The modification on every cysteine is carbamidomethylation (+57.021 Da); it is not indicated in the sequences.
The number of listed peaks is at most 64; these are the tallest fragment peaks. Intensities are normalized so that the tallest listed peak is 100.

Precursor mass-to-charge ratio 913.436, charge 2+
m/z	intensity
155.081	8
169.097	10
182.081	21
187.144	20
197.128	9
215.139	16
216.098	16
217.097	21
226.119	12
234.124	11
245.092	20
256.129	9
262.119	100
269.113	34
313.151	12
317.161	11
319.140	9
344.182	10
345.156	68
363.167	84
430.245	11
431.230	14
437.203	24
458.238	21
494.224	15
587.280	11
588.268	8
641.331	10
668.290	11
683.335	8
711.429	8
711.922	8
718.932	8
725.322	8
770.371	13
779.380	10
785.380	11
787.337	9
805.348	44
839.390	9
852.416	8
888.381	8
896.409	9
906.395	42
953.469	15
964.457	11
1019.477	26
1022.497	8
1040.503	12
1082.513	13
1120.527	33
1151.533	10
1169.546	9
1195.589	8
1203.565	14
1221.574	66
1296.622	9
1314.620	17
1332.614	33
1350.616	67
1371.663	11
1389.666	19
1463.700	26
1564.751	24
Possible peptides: unidentified
Measured neutral mass: 1824.857 Da

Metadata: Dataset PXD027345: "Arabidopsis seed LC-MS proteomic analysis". organism=Arabidopsis thaliana. Recorded for this sample: strain: Columbia-0; material: germinating seeds; genotype: wild type; extract: total protein, chloroform/methanol precipitation, tryptic digest. The protease here was trypsin. The instrument in this experiment was Q Exactive HF; ions were fragmented by HCD.